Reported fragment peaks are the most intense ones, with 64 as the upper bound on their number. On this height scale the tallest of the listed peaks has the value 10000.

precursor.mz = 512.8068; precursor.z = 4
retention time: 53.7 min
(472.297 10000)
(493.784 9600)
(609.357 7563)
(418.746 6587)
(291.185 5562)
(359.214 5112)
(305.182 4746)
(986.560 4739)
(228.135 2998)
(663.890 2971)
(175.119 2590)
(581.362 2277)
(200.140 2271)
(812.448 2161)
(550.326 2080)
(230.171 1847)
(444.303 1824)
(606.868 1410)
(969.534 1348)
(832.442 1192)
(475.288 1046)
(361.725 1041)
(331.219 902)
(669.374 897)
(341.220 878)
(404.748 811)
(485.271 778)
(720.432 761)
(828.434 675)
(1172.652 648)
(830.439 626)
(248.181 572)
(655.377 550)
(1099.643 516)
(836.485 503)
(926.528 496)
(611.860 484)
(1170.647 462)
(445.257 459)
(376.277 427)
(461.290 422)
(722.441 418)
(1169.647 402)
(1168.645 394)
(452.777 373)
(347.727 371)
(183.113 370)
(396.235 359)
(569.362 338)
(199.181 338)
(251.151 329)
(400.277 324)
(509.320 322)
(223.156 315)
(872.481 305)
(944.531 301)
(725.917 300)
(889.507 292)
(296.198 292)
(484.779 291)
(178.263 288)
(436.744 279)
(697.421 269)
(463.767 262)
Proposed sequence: [+229.1629]-ELHINIIPNK[+229.1629]QDR
Probability correct: 50%
Other candidates: [+229.1629]-ELHINLIPNK[+229.1629]QDR (50%)
Precursor neutral mass: 2047.198 Da
Ions assigned for the first candidate:
* 175.119 = y1
* 200.140 = int. IN-CO
* 223.156 = int. LH-CO
* 228.135 = int. IN
* 230.171 = intact tag
* 251.151 = int. LH
* 305.182 = b3^2+
* 331.219 = a1
* 341.220 = int. INI
* 359.214 = b1
* 361.725 = b4^2+
* 418.746 = b5^2+
* 436.744 = y5-NH3^2+
* 444.303 = a2
* 445.257 = y5^2+
* 472.297 = b2
* 475.288 = b6^2+
* 484.779 = y6-H2O^2+
* 485.271 = y6-NH3^2+
* 493.784 = y6^2+
* 550.326 = y7^2+
* 569.362 = int. PNK[+229.1629]
* 581.362 = a3
* 606.868 = y8^2+
* 609.357 = b3
* 655.377 = y9-NH3^2+
* 663.890 = y9^2+
* 697.421 = int. PNK[+229.1629]Q
* 720.432 = y10^2+
* 722.441 = b4
* 812.448 = int. PNK[+229.1629]QD
* 836.485 = b5
* 872.481 = y5-NH3
* 889.507 = y5
* 969.534 = y6-NH3
* 986.560 = y6
* 1099.643 = y7

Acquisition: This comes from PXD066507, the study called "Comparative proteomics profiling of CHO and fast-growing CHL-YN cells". Origin (species): Cricetulus griseus. Sample details: tmt channels: CHO-K1-IgG cells, CHL-YN-IgG cells, lung tissue (triplicates); fraction: 24. Protein digestion was performed with trypsin. The mass spectrometer used was Orbitrap Fusion Lumos, with HCD as the fragmentation method.